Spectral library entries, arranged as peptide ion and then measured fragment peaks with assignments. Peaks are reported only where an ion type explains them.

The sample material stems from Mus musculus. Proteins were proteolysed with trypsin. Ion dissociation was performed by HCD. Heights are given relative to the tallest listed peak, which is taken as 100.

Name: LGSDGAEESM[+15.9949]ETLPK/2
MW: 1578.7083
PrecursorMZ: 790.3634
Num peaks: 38
147.113 11 y1
171.113 26 b2
173.056 5 internal DG
189.087 8 internal ES-CO
217.082 12 internal ES
226.155 14 y2-H2O
242.077 5 internal GSD-H2O
244.165 100 y2
258.144 17 b3
260.087 11 internal GSD
317.109 7 internal GSDG
355.161 14 b4-H2O
357.250 20 y3
373.172 20 b4
412.183 5 b5-H2O
458.297 13 y4
483.221 7 b6-H2O
501.231 5 b6
587.340 8 y5
612.262 7 b7-H2O
734.376 11 y6
757.410 13 y7-CH4SO
781.355 8 p-H2O²⁺
821.406 33 y7
886.453 9 y8-CH4SO
950.450 38 y8
1015.494 22 y9-CH4SO
1061.485 6 y9-H2O
1079.493 54 y9
1086.532 8 y10-CH4SO
1143.555 15 y11-CH4SO
1150.531 15 y10
1205.454 9 b12-H2O
1207.551 26 y11
1318.546 6 b13-H2O
1322.577 9 y12
1345.610 5 y13-CH4SO
1466.628 12 y14
Estimated probability: 99%